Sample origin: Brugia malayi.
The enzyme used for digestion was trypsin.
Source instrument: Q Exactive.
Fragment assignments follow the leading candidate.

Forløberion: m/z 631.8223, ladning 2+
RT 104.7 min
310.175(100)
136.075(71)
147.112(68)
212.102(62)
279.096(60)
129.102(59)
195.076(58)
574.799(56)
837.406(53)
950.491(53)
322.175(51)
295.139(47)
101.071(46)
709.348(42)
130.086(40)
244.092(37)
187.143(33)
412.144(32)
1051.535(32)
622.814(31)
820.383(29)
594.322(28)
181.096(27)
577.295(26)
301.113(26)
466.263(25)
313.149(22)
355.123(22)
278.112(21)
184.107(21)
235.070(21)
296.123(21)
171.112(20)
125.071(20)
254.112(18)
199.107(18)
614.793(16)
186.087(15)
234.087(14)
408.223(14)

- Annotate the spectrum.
  147.112  y1
310.175  y2
466.263  y4
594.322  y5
709.348  y6
837.406  y7
950.491  y8
1051.535  y9
574.799  y10^2
212.102  b2
313.149  b3
129.102  y1-H2O
130.086  y1-NH3
577.295  y5-NH3
820.383  y7-NH3
195.076  b2-NH3
295.139  b3-H2O
296.123  b3-NH3
408.223  b4-H2O
184.107  a2
622.814  p-H2O^2
171.112  internal PT-CO
181.096  internal PT-H2O
186.087  internal QG
199.107  internal PT
244.092  internal QD
301.113  internal DQG
101.071  immonium Q
136.075  immonium Y

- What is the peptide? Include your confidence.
  NPTLQDQGVYK (secure)

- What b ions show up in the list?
  b2 and b3.

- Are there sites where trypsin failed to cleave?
  No site was missed.

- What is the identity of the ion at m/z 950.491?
  Ion: y8. m/z: 950.491. Corresponds to the last 8 residues (LQDQGVYK), charge 1+.